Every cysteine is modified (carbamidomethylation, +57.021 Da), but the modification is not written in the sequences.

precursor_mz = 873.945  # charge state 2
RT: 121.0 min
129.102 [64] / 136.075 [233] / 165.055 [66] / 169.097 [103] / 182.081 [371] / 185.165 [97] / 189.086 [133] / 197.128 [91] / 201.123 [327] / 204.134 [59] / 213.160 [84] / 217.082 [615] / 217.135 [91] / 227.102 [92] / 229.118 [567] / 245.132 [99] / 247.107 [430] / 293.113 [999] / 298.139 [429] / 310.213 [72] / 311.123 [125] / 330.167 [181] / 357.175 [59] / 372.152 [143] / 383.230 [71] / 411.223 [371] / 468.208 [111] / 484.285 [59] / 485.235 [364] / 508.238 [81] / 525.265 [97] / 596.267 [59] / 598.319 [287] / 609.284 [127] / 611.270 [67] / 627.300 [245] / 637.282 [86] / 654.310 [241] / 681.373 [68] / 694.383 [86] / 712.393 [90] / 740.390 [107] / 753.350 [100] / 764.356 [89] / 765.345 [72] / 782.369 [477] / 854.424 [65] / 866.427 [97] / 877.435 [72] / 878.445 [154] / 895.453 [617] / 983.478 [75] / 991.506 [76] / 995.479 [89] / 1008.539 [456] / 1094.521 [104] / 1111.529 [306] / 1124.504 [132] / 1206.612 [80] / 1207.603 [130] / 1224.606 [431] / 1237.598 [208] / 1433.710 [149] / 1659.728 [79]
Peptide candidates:
* SELPAEINEQLIVEY	99%
PTMs: none
Calculated mass: 1745.8723 Da
Protein match: Small ribosomal subunit protein uS4 (rpsD, P66562)
Organism: Staphylococcus aureus
Precursor neutral mass: 1745.875 Da
Termini: one end was not made by the enzyme
Residues whose order the peaks leave open: S1-E2, P4-E6, I12-V13
Peaks accounted for:
129.102 [64] [unassigned] / 136.075 [233] [imm. Y] / 165.055 [66] [unassigned] / 169.097 [103] [unassigned] / 182.081 [371] [y1] / 185.165 [97] [unassigned] / 189.086 [133] [a2] / 197.128 [91] [unassigned] / 201.123 [327] [unassigned] / 204.134 [59] [unassigned] / 213.160 [84] [unassigned] / 217.082 [615] [b2] / 217.135 [91] [unassigned] / 227.102 [92] [unassigned] / 229.118 [567] [unassigned] / 245.132 [99] [unassigned] / 247.107 [430] [unassigned] / 293.113 [999] [y2-18] / 298.139 [429] [int. PAE] / 310.213 [72] [unassigned] / 311.123 [125] [y2] / 330.167 [181] [b3] / 357.175 [59] [int. EIN] / 372.152 [143] [int. NEQ] / 383.230 [71] [unassigned] / 411.223 [371] [int. ELPA] / 468.208 [111] [unassigned] / 484.285 [59] [unassigned] / 485.235 [364] [int. INEQ] / 508.238 [81] [unassigned] / 525.265 [97] [int. PAEIN] / 596.267 [59] [unassigned] / 598.319 [287] [unassigned] / 609.284 [127] [b6-18] / 611.270 [67] [unassigned] / 627.300 [245] [b6] / 637.282 [86] [unassigned] / 654.310 [241] [int. PAEINE] / 681.373 [68] [unassigned] / 694.383 [86] [unassigned] / 712.393 [90] [a7] / 740.390 [107] [b7] / 753.350 [100] [unassigned] / 764.356 [89] [unassigned] / 765.345 [72] [unassigned] / 782.369 [477] [unassigned] / 854.424 [65] [b8] / 866.427 [97] [unassigned] / 877.435 [72] [unassigned] / 878.445 [154] [unassigned] / 895.453 [617] [unassigned] / 983.478 [75] [b9] / 991.506 [76] [unassigned] / 995.479 [89] [unassigned] / 1008.539 [456] [unassigned] / 1094.521 [104] [unassigned] / 1111.529 [306] [b10] / 1124.504 [132] [unassigned] / 1206.612 [80] [b11-18] / 1207.603 [130] [b11-17] / 1224.606 [431] [b11] / 1237.598 [208] [unassigned] / 1433.710 [149] [unassigned] / 1659.728 [79] [unassigned]

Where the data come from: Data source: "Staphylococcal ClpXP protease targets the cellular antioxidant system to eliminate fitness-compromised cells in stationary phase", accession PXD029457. The sample was prepared from Staphylococcus aureus. Cleaved with trypsin. Note that the instrument was Orbitrap Fusion Lumos.